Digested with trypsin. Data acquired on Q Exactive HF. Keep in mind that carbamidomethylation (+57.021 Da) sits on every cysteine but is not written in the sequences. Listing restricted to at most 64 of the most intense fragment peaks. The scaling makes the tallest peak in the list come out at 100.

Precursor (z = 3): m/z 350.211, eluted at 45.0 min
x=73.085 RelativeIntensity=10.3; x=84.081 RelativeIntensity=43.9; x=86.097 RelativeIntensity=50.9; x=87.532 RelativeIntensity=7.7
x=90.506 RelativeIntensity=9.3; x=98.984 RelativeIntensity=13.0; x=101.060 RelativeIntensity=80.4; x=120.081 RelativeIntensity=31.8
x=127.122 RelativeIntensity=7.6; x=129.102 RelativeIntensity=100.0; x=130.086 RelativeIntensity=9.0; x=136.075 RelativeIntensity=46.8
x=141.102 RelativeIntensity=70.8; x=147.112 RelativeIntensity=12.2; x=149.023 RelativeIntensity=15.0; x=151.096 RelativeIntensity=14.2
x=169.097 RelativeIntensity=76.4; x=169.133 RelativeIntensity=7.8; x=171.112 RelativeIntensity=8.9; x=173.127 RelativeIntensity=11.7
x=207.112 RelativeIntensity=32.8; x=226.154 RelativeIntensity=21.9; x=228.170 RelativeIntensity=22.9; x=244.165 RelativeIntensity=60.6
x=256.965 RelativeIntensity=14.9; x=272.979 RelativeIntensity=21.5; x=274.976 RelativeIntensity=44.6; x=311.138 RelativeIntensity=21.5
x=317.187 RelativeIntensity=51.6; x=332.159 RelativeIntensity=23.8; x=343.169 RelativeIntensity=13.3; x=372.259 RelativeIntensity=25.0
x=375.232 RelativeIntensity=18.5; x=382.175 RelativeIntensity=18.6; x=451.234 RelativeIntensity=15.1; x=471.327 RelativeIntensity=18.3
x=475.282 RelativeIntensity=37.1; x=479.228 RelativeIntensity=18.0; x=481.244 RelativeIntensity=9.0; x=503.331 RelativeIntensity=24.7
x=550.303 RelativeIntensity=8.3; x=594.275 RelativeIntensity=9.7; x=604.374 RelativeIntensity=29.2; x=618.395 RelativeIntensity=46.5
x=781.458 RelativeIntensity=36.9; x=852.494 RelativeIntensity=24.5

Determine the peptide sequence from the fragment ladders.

For the precursor at m/z 350.211 in charge state 3+, the neutral mass is 1047.611 Da.

y series, read from the C-terminus, starting from water plus a proton (19.018):
y1 147.112: +128.094 = K
y2 244.165: +97.053 = P
y3 372.259: +128.094 = K
y4 471.327: +99.068 = V
y5 618.395: +147.068 = F
y6 781.458: +163.063 = Y
y7 852.494: +71.036 = A
MH+ - last y ion: 196.12 = a gap consistent with P + V

The steps fix [196.12]AYFVKPK, where a mass stands for residues that they leave open.

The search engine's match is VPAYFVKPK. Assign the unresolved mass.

- VP: calculated 196.121, observed 196.12
The peptide's calculated mass is 1047.612 Da.

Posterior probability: 99%
Annotation: 147.112: y1; 244.165: y2; 372.259: y3; 471.327: y4; 618.395: y5; 781.458: y6; 852.494: y7; 475.282: y8^2; 317.187: y8^3; 129.102: y1-H2O; 130.086: y1-NH3; 226.154: y2-H2O; 169.133: a2; 332.159: int PAY; 382.175: int AYF; 479.228: int PAYF; 481.244: int AYFV; 84.081: imm K-NH3; 120.081: imm F; 136.075: imm Y